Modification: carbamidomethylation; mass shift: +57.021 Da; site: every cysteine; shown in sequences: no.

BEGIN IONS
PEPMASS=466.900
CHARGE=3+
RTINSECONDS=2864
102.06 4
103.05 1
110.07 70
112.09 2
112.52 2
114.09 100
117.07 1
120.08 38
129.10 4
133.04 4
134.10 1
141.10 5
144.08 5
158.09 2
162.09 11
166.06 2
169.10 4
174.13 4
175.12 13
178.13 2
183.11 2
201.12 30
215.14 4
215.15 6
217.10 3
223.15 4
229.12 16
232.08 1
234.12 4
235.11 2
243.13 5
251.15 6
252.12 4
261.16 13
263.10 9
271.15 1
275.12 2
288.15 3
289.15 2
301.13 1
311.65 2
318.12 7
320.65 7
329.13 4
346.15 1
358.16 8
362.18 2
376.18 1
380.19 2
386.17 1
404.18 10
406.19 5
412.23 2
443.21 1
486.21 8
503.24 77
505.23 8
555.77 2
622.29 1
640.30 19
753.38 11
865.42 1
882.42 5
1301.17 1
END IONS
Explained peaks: 175.12: y1, 406.19: y3, 503.24: y4, 252.12: y4 2+, 640.30: y5, 320.65: y5 2+, 753.38: y6, 882.42: y7, 555.77: y9 2+, 289.15: b2, 404.18: b3, 158.09: y1-NH3, 318.12: y2-NH3, 486.21: y4-NH3, 271.15: b2-H2O, 386.17: b3-H2O, 114.09: a1, 261.16: a2, 376.18: a3, 141.10: int(PA-CO), 169.10: int(PA), 201.12: int(DL-CO), 215.14: int(LE-CO), 223.15: int(LH-CO), 229.12: int(DL), 232.08: int(AC), 235.11: int(FD-CO), 243.13: int(LE), 251.15: int(LH), 263.10: int(FD), 329.13: int(PAC), 358.16: int(DLE), 362.18: int(ELH-H2O), 380.19: int(ELH), 102.06: imm(E), 110.07: imm(H), 112.09: imm(R-NH3), 120.08: imm(F), 133.04: imm(C(cam))
First choice: (+42.01)-VFDLELHPACR (confidence 99%)
Monoisotopic mass: 1397.6762 Da; Intensity explained: 88%; Source protein: Procollagen C-endopeptidase enhancer 1 (PCOLCE, Q15113); Protein positions: 81-91; Organism: Homo sapiens

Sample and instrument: The origin of the sample is Homo sapiens. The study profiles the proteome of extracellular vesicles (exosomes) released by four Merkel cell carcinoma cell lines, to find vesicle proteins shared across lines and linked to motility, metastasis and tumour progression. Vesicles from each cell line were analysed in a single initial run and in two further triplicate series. The sample: health: Merkel cell carcinoma; material: extracellular vesicles (exosomes) from cell culture; strain: MCC26. Cleavage enzyme: trypsin. Which fragmentation method? HCD.